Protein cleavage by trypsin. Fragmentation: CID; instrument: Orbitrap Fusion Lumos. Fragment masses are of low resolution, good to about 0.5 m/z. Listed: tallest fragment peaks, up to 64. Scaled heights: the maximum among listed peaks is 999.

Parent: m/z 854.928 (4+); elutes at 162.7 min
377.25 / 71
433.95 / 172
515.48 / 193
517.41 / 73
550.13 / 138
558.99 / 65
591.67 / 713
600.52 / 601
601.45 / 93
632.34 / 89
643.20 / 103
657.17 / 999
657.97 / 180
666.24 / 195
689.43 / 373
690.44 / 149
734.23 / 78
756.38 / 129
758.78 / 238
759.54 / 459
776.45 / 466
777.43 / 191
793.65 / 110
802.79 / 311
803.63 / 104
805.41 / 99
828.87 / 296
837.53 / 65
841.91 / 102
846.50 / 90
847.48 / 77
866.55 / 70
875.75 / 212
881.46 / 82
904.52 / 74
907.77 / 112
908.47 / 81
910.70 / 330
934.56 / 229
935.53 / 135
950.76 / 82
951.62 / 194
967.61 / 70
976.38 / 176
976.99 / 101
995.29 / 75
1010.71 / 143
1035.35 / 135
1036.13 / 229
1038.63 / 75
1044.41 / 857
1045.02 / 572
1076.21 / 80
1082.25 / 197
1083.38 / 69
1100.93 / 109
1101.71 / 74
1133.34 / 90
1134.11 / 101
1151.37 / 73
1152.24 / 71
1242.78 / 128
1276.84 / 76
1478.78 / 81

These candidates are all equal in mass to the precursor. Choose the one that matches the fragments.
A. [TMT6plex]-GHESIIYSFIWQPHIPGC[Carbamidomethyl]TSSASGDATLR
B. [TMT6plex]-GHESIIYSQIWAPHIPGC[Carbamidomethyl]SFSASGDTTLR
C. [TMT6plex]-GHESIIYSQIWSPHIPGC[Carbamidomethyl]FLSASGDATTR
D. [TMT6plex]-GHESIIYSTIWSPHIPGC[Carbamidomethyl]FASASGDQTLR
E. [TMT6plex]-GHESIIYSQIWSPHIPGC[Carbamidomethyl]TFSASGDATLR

Best fit: D
Count of matched b and y ions: 11 for A, 12 for B, 11 for C, 27 for D and 12 for E.

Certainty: very high, 99%
Peak annotations: y4 at 517.41; y5 at 632.34; y6 at 689.43; y7 at 776.45; y9 at 934.56; y17²⁺ at 907.77; y20²⁺ at 1100.93; y21²⁺ at 1151.37; b5²⁺ at 377.25; b6 at 866.55; b6²⁺ at 433.95; b7²⁺ at 515.48; b8²⁺ at 558.99; b10²⁺ at 666.24; b12²⁺ at 802.79; b15²⁺ at 976.38; b18²⁺ at 1133.34; b20³⁺ at 828.87; b22³⁺ at 881.46; y12²⁺ or b10-H2O²⁺ at 657.17; y6 13C at 690.44; y7 13C at 777.43; y9 13C at 935.53